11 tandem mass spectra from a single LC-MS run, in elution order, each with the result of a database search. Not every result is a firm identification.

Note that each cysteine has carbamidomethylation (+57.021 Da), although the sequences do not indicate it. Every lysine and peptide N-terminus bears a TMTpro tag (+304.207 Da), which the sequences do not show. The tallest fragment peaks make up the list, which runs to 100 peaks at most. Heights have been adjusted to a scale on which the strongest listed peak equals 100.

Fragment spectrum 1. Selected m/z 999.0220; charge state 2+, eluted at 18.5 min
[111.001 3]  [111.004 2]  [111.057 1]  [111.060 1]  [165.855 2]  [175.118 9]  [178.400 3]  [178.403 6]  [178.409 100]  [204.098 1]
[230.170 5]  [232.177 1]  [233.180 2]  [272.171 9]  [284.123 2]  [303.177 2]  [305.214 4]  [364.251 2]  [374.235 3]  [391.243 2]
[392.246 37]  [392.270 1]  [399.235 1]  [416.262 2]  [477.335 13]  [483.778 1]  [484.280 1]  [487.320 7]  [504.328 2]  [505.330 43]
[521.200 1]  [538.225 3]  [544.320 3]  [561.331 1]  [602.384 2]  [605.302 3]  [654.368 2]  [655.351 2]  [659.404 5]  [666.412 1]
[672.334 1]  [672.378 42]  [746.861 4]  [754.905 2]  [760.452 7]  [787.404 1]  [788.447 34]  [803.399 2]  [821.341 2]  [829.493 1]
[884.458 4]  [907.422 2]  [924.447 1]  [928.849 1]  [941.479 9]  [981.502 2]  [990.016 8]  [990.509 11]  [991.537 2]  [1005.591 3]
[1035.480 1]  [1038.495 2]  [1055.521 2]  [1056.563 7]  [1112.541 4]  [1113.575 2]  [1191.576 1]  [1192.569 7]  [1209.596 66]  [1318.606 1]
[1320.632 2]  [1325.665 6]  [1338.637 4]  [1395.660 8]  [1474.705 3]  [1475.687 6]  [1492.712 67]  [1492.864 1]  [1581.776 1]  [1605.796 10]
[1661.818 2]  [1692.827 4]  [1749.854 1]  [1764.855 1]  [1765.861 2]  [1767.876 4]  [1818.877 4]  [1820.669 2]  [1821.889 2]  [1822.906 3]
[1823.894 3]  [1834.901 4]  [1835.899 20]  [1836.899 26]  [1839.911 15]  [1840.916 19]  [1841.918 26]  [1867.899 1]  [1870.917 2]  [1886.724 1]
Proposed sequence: SLPGEPGNGPDQQLQR, 99%
Modified residues: only the fixed ones | Intensity explained: 59% | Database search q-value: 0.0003 | Source protein: Ataxin-7-like protein 3B (ATXN7L3B, Q96GX2) | Organism: Homo sapiens | Precursor neutral mass: 1996.029 Da
Fragment assignments: y1 at 175.12, int(PGE) at 284.12, y2 at 303.18, intact tag at 305.21, a1 at 364.25, b1 at 392.25, y3-NH3 at 399.24, y3 at 416.26, a2 at 477.34, b2-H2O at 487.32, b2 at 505.33, int(PGNGPD) at 538.23, y4 at 544.32, b3 at 602.38, y11++ at 605.30, y5-NH3 at 655.35, b4 at 659.40, y5 at 672.38, y14++ at 746.86, a5 at 760.45, y6 at 787.40, b5 at 788.45, y15++ at 803.40, y7 at 884.46, y8-NH3 at 924.45, y8 at 941.48, parent-H2O++ at 990.02, parent-NH3++ at 990.51, y9-NH3 at 1038.50, y9 at 1055.52, b8 at 1056.56, y10 at 1112.54, b9 at 1113.58, y11-H2O at 1191.58, y11-NH3 at 1192.57, y11 at 1209.60, y12-H2O at 1320.63, b11 at 1325.67, y12 at 1338.64, y13 at 1395.66, y14-H2O at 1474.71, y14-NH3 at 1475.69, y14 at 1492.71, b13 at 1581.78, y15 at 1605.80

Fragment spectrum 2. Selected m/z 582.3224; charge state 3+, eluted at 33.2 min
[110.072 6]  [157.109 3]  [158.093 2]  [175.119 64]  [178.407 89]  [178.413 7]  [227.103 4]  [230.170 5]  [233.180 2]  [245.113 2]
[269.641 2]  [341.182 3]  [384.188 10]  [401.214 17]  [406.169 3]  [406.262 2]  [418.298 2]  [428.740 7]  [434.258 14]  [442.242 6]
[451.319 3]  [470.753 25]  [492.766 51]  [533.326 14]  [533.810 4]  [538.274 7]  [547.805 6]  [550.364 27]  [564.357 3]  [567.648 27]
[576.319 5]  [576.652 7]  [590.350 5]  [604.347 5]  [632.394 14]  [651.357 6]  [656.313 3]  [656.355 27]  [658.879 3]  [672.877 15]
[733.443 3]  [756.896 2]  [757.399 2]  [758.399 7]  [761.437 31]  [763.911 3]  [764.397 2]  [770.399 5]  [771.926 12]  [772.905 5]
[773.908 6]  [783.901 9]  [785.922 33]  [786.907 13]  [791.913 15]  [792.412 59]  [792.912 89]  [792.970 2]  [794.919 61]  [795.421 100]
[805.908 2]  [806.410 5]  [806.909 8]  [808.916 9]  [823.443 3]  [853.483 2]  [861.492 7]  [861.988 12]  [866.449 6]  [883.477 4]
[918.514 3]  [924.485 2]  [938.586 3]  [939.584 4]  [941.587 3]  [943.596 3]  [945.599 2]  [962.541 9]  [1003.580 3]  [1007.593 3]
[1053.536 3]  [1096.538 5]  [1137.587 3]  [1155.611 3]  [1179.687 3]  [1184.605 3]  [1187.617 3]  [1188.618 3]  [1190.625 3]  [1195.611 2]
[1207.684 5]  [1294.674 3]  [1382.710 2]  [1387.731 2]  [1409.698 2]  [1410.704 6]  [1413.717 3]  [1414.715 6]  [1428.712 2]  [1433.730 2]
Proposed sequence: unassigned
Precursor neutral mass: 1743.945 Da

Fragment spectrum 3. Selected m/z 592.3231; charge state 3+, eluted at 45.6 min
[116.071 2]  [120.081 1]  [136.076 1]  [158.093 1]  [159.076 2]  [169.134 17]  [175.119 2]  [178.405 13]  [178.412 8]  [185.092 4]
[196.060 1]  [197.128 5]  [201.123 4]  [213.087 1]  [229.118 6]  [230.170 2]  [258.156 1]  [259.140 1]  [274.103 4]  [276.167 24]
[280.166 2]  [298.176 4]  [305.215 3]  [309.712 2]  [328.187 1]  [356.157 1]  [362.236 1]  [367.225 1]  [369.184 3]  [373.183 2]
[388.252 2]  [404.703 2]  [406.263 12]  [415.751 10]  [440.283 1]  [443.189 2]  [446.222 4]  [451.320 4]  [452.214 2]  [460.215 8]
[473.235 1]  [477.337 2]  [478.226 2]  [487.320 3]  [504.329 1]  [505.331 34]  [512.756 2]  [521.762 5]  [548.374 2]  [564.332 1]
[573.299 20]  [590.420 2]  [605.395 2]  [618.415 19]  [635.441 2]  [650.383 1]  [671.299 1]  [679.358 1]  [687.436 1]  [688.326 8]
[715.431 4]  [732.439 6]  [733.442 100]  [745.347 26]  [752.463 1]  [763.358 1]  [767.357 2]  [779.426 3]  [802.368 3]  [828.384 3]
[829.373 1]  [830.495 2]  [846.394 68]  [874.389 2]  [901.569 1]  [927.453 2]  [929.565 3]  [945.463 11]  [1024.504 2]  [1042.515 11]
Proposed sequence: no peptide assigned
Precursor neutral mass: 1773.947 Da

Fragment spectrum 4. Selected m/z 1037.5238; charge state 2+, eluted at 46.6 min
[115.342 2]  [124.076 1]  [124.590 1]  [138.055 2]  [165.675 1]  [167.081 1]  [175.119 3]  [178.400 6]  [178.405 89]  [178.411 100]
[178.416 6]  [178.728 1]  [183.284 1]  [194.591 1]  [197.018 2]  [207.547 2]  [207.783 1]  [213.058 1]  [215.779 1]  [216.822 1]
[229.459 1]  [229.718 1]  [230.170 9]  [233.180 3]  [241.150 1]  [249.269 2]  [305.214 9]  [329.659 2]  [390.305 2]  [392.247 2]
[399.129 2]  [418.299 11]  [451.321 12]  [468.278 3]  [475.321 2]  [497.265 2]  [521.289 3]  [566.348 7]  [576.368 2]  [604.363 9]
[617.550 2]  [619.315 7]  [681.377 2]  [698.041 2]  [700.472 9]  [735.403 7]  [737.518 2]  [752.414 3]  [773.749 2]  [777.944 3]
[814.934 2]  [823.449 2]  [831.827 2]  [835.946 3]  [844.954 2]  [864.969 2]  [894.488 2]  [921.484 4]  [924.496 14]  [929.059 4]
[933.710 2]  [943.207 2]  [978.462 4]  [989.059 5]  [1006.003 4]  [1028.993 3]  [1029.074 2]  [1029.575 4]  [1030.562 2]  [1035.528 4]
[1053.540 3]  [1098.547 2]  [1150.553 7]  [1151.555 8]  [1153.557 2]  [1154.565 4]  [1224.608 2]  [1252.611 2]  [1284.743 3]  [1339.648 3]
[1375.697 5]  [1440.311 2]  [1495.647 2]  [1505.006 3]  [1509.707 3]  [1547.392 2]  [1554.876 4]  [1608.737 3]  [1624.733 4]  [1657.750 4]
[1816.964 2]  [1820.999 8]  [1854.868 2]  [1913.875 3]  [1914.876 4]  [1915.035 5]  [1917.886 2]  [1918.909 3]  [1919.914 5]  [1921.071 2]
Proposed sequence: LGEMWNN[+0.9840]TAADDK, 99%
Modified residues: deamidation on N7 | Intensity explained: 21% | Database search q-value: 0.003 | Precursor neutral mass: 2073.033 Da
Fragment assignments: intact tag at 305.21, a1 at 390.31, b1 at 418.30, y1 at 451.32, b2 at 475.32, y2 at 566.35, a3 at 576.37, b3 at 604.36, y3 at 681.38, b4 at 735.40, y4 at 752.41, y5 at 823.45, b5 at 921.48, y6 at 924.50, b6 at 1035.53, b7 at 1150.55, b7 isotope at 1151.56, y8 at 1153.56, y9 at 1339.65

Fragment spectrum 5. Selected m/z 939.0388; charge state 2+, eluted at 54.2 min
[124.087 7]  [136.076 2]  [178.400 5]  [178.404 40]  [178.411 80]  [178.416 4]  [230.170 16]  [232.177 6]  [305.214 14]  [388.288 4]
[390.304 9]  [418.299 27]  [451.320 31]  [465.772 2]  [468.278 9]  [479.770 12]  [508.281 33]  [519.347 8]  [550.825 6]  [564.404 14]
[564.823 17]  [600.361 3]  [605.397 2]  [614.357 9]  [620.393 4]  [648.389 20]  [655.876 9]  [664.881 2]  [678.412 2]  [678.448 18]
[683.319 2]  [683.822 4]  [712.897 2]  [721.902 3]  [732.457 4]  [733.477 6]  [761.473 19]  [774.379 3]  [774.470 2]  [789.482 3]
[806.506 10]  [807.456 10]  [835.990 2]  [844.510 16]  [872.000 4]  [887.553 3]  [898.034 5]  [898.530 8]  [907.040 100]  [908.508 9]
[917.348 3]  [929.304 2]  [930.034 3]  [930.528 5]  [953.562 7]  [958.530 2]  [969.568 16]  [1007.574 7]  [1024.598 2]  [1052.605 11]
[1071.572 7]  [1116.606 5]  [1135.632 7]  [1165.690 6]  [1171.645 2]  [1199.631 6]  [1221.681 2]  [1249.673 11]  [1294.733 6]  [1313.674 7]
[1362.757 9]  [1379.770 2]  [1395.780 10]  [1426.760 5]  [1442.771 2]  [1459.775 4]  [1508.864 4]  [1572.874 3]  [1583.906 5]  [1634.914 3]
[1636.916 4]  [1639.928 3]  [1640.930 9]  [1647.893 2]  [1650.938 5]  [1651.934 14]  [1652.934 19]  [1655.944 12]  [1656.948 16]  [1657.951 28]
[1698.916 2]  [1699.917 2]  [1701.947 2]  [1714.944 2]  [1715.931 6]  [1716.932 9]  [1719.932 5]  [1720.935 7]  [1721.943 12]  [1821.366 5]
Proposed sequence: LTELM[+15.9949]YQNLK, 99%
Modified residues: oxidation on M5 | Intensity explained: 45% | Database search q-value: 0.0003 | Source protein: Isoleucine--tRNA ligase, cytoplasmic (IARS1, P41252) | Organism: Homo sapiens | Precursor neutral mass: 1876.063 Da
Fragment assignments: imm Y at 136.08, intact tag at 305.21, a1 at 390.30, b1 at 418.30, y1 at 451.32, b2 at 519.35, y2 at 564.40, a3 at 620.39, b3 at 648.39, y3 at 678.45, a4 at 733.48, b4 at 761.47, y4-NH3 at 789.48, y4 at 806.51, b5-CH4SO at 844.51, parent-CH4SO++ at 907.04, b5 at 908.51, parent-H2O++ at 930.03, parent-NH3++ at 930.53, y5 at 969.57, b6-CH4SO at 1007.57, y6-CH4SO at 1052.61, b6 at 1071.57, y6 at 1116.61, b7-CH4SO at 1135.63, y7-CH4SO at 1165.69, b7 at 1199.63, b8-CH4SO at 1249.67, y8-CH4SO at 1294.73, b8 at 1313.67, b9-CH4SO at 1362.76, y9-CH4SO at 1395.78, b9 at 1426.76, y9 at 1459.78

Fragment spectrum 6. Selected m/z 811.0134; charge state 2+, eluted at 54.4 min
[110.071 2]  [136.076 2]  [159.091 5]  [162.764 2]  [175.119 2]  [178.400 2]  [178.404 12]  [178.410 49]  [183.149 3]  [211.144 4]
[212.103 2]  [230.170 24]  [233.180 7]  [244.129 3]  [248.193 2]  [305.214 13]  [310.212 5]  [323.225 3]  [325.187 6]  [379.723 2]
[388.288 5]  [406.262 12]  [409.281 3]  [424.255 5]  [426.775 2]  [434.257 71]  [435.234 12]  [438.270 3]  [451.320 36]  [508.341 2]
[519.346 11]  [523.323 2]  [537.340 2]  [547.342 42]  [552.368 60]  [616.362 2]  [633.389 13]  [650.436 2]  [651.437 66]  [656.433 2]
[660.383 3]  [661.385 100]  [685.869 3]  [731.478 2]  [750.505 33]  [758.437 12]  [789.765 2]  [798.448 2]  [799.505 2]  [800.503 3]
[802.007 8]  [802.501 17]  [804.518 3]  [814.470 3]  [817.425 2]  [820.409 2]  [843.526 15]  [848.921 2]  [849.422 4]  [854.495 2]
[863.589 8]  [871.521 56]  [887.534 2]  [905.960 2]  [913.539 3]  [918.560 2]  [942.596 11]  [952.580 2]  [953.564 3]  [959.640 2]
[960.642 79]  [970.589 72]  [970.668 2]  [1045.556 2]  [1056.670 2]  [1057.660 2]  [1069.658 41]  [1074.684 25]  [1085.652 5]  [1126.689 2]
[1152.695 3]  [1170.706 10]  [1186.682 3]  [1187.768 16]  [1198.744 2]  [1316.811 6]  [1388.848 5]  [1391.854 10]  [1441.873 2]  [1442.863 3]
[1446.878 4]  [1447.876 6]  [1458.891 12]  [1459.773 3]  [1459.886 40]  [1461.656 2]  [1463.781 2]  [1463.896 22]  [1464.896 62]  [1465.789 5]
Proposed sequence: EINPLVVTK, 99%
Modified residues: only the fixed ones | Intensity explained: 69% | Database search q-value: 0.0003 | Source protein: ATP-citrate synthase (ACLY, P53396) | Organism: Homo sapiens | Precursor neutral mass: 1620.012 Da
Fragment assignments: int(PL-CO) at 183.15, int(PL) at 211.14, int(NP) at 212.10, intact tag at 305.21, int(PLV) at 310.21, int(INP) at 325.19, a1 at 406.26, int(PLVV) at 409.28, int(NPLV) at 424.26, b1 at 434.26, int(INPL) at 438.27, y1 at 451.32, a2 at 519.35, b2 at 547.34, y2 at 552.37, a3 at 633.39, y3 at 651.44, b3 at 661.39, y4 at 750.51, b4 at 758.44, parent-H2O++ at 802.01, parent-NH3++ at 802.50, a5 at 843.53, b5-NH3 at 854.50, y5 at 863.59, b5 at 871.52, a6 at 942.60, b6-H2O at 952.58, b6-NH3 at 953.56, y6 at 960.64, b6 at 970.59, y7-H2O at 1056.67, y7-NH3 at 1057.66, b7 at 1069.66, y7 at 1074.68, b8-H2O at 1152.70, b8 at 1170.71, y8 at 1187.77

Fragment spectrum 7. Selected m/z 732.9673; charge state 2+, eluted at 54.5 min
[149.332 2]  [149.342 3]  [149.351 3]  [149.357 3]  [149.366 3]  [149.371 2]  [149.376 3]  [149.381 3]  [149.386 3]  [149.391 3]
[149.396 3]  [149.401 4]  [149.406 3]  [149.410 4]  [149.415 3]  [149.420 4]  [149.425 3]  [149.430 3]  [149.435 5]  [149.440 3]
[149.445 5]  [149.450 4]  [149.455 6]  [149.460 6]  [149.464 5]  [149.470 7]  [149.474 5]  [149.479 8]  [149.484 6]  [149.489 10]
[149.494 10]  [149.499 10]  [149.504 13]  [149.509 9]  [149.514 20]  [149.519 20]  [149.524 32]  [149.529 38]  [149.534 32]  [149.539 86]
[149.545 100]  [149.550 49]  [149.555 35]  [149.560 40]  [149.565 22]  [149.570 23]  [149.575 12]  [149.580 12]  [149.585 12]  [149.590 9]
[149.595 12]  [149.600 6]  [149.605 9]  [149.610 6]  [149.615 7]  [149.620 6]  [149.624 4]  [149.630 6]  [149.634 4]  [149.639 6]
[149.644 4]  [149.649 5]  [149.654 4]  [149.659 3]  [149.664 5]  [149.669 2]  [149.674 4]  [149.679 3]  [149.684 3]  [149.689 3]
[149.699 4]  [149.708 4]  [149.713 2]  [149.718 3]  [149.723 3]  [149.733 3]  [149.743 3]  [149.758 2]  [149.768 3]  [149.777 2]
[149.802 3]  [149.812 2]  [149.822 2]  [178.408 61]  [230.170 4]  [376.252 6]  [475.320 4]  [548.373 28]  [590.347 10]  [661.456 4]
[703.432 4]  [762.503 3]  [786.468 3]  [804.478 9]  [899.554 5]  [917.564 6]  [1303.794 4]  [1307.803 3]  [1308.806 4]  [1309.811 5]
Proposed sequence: AVDLTLPK, 80%
Precursor neutral mass: 1463.920 Da
Fragment assignments: b1 at 376.25, b2 at 475.32, y2 at 548.37, b3 at 590.35, y3 at 661.46, b4 at 703.43, y4 at 762.50, b5-H2O at 786.47, b5 at 804.48, b6-H2O at 899.55, b6 at 917.56

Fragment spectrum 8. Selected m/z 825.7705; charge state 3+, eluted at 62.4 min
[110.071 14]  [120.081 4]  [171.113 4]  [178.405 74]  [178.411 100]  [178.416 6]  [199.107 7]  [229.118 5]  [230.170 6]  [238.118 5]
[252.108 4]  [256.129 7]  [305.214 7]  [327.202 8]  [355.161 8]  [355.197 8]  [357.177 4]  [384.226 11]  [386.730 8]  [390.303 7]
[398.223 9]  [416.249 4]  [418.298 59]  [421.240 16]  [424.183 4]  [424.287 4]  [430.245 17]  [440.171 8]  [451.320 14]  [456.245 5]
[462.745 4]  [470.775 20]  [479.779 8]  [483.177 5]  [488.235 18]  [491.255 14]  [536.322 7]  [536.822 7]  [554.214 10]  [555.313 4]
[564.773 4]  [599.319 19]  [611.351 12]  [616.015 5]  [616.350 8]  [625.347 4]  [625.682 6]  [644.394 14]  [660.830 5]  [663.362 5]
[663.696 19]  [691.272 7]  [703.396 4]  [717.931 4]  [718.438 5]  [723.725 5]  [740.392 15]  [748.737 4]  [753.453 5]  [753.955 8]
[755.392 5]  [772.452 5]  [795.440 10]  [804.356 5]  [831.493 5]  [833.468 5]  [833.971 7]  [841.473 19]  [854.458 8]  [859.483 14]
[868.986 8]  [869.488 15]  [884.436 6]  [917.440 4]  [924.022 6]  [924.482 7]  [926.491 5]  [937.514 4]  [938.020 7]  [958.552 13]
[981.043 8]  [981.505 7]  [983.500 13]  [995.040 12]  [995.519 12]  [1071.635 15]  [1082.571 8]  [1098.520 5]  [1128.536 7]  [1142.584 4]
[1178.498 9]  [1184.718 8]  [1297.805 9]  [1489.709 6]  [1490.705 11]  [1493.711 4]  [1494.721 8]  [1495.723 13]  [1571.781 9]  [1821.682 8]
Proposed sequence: IPEQSVLLLHACAHNPTGVD, 99%
Modified residues: only the fixed ones | Intensity explained: 32% | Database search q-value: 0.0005 | Source protein: Aspartate aminotransferase, mitochondrial (GOT2, P00505) | Organism: Homo sapiens | Precursor neutral mass: 2474.290 Da
Fragment assignments: imm H at 110.07, int(PTG-H2O) at 238.12, int(PTG) at 256.13, intact tag at 305.21, int(PEQ) at 355.16, int(PTGV) at 355.20, a1 at 390.30, b1 at 418.30, int(HACA) at 440.17, int(CAHN) at 483.18, y5 at 488.24, b3 at 644.39, b10++ at 717.93, b10++ isotope at 718.44, b11++ at 753.45, b11++ isotope at 753.96, b4 at 772.45, a5 at 831.49, b12++ at 833.47, b12++ isotope at 833.97, b5-H2O at 841.47, b5 at 859.48, b13++ at 868.99, b13++ isotope at 869.49, b14++ at 937.51, b14++ isotope at 938.02, b6 at 958.55, b7 at 1071.64, y11 at 1178.50, b8 at 1184.72, b9 at 1297.81

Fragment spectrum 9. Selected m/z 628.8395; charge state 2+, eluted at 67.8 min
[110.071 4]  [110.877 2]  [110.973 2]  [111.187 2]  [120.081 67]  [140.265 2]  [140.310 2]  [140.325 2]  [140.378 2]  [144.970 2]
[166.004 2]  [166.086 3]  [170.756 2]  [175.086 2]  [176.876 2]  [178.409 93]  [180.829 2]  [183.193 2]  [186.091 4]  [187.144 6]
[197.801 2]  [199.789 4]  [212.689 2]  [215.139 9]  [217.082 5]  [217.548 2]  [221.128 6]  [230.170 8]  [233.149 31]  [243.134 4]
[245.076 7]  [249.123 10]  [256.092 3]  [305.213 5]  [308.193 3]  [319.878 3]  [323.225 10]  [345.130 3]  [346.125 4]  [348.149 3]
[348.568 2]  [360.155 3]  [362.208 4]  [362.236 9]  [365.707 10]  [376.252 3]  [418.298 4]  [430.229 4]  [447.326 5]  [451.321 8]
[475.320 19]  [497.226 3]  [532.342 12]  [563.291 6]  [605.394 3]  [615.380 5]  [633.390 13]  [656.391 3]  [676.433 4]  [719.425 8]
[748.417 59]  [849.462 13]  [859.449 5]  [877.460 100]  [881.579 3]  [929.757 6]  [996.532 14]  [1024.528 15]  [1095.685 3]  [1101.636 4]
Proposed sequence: GIGTDEFTL, 99%
Modified residues: only the fixed ones | Intensity explained: 62% | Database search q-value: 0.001 | Source protein: Annexin A3 (ANXA3, P12429) | Organism: Homo sapiens | Precursor neutral mass: 1255.664 Da
Fragment assignments: imm F at 120.08, y2-H2O at 215.14, int(TD) at 217.08, int(FT-CO) at 221.13, y2 at 233.15, int(DE) at 245.08, int(FT) at 249.12, intact tag at 305.21, int(TDE) at 346.13, y3-H2O at 362.21, b1 at 362.24, a2 at 447.33, b2 at 475.32, b3 at 532.34, a4 at 605.39, b4-H2O at 615.38, b4 at 633.39, b5 at 748.42, a6 at 849.46, b6-H2O at 859.45, b6 at 877.46, a7 at 996.53, b7 at 1024.53

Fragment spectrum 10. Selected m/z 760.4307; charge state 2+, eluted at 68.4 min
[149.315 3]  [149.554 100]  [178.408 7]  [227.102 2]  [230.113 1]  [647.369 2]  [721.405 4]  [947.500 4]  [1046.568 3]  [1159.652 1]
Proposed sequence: SLSEPEVLLQT, 90%
Modified residues: only the fixed ones | Intensity explained: 11% | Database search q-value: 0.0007 | Source protein: Mitochondrial dynamics protein MIEF1 (MIEF1, Q9NQG6) | Organism: Homo sapiens | Precursor neutral mass: 1518.847 Da
Fragment assignments: y2-H2O at 230.11, b4 at 721.41, b6 at 947.50, b7 at 1046.57, b8 at 1159.65

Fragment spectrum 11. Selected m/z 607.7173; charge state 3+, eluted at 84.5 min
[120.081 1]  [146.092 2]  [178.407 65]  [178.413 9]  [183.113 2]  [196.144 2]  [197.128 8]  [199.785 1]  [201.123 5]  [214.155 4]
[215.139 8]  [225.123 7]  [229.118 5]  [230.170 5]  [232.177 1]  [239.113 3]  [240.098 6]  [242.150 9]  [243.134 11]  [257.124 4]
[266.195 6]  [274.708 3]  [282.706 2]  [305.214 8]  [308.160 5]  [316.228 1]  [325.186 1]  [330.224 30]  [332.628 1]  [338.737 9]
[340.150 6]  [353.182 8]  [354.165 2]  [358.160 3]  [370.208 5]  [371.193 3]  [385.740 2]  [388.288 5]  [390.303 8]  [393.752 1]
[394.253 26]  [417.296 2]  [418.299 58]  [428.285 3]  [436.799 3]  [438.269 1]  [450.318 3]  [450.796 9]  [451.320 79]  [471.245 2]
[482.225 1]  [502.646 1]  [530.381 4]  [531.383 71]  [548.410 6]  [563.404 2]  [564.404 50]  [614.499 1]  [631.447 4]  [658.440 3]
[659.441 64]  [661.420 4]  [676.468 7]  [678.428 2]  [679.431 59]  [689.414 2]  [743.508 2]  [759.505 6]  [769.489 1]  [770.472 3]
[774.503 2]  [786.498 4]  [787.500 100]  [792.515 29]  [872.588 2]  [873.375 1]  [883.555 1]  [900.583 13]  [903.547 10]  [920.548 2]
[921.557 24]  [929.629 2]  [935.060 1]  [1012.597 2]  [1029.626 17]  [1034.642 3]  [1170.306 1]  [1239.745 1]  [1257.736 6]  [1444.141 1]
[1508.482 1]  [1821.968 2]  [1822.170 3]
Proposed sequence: ILQQIELDLK, 99%
Modified residues: only the fixed ones | Intensity explained: 73% | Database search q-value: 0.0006 | Source protein: Eukaryotic initiation factor 4A-I (EIF4A1, P60842) | Organism: Homo sapiens | Precursor neutral mass: 1820.130 Da
Fragment assignments: int(LD-CO) at 201.12, int(LQ-CO) at 214.16, int(IE-CO) at 215.14, int(IE-H2O) at 225.12, int(LD) at 229.12, int(LQ) at 242.15, int(IE) at 243.13, int(QQ) at 257.12, y2++ at 282.71, intact tag at 305.21, int(ELD-H2O) at 340.15, int(QIE-H2O) at 353.18, int(ELD) at 358.16, int(LQQ) at 370.21, int(QIE) at 371.19, a1 at 390.30, b1 at 418.30, y1 at 451.32, int(IELD) at 471.25, b2 at 531.38, y2 at 564.40, a3 at 631.45, b3 at 659.44, y3-H2O at 661.42, y3 at 679.43, a4 at 759.51, b4-H2O at 769.49, b4-NH3 at 770.47, y4-H2O at 774.50, b4 at 787.50, y4 at 792.52, a5 at 872.59, b5-NH3 at 883.56, b5 at 900.58, y5-H2O at 903.55, y5 at 921.56, b6-NH3 at 1012.60, b6 at 1029.63, y6 at 1034.64, b8 at 1257.74

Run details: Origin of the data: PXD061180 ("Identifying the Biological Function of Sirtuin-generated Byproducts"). Species sampled: Homo sapiens. Experimental condition: strain: HCT116; material: cell lysate; extract: soluble fraction after 48-58 °C heat gradient; multiplexed treatments: water control, O-acetyl-ADP-ribose, ADP-ribose, nicotinamide, NAD, AMP (1 mM each). Proteolysis was carried out with trypsin. Setup: Orbitrap Fusion Lumos, HCD.